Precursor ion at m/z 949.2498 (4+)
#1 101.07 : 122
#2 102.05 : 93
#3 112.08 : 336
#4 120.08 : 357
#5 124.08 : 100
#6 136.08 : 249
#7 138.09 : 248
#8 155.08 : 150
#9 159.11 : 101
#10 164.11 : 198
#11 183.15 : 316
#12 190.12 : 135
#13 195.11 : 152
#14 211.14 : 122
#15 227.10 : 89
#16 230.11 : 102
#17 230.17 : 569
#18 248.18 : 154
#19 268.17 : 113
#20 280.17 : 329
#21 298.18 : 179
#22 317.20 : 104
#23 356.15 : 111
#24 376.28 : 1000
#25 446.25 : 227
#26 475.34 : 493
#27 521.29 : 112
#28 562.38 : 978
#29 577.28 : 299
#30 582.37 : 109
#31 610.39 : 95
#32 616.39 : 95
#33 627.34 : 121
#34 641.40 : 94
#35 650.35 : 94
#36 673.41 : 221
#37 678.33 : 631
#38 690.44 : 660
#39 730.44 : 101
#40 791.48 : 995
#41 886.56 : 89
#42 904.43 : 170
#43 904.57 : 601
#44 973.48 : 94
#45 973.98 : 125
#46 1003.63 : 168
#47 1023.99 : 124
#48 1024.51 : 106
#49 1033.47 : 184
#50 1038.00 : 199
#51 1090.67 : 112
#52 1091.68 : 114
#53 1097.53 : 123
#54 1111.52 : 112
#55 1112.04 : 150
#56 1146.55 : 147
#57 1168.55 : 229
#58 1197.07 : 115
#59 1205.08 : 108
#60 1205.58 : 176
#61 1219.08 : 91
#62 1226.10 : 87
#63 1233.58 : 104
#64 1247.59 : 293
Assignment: SEMTPEELQK(tmt)REEEEFNTGPLSVLTQSVK(tmt) [secure, 99%]
Elemental formula: C158[13C]8H271N39[15N]2O57S | Theoretical neutral mass: 3792.9497 Da | Precursor error: +5.4 ppm | Matched intensity: 63% | Backbone bonds with an ion: 13 of 28 | Neutral mass: 3792.970 Da | Order taken from the database: S1-E14, F16-N17, P20-L21
What each peak is: imm Q 101.07, imm E 102.05, imm F 120.08, int GP 155.08, int PL-CO 183.15, int PL 211.14, int PE 227.10, int TQ 230.11, tag ion 230.17, int GPL 268.17, int PLS-H2O 280.17, int PLS 298.18, int PEE 356.15, y(1) 376.28, y(2) 475.34, y(3) 562.38, y(4)-NH3 673.41, y(4) 690.44, y(5) 791.48, y(6)-H2O 886.56, y(6) 904.57, b(14)++ 973.48, b(14)++ isotope 973.98, y(7) 1003.63, b(15)++ 1038.00, y(8) 1090.67, y(8) isotope 1091.68, b(17)++ 1168.55, b(18)++ 1219.08, b(19)++ 1247.59

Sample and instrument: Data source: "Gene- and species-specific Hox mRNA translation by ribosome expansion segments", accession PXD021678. The sample was taken from Mus musculus. The study asks how a stem-loop in the 5' UTR of mouse Hoxa9 mRNA recruits ribosomes through rRNA expansion segment ES9S. RNA-protein complexes were pulled down with 4xS1m-aptamer fusion RNAs (Hoxa9 elements P3 and P4 in C3H/10T1/2 cell lysate; Hoxa9 IRES180 and an unrelated viral IRES in E11.5 embryo lysate) against an aptamer-only control, and quantified by TMT 6plex. The sample: strain: C3H/10T1/2; material: cell lysate; extract: 4xS1m aptamer RNA pulldown, RNase A eluate. Proteolysis: trypsin. The spectra come from LTQ Orbitrap Elite, and fragmentation was by HCD.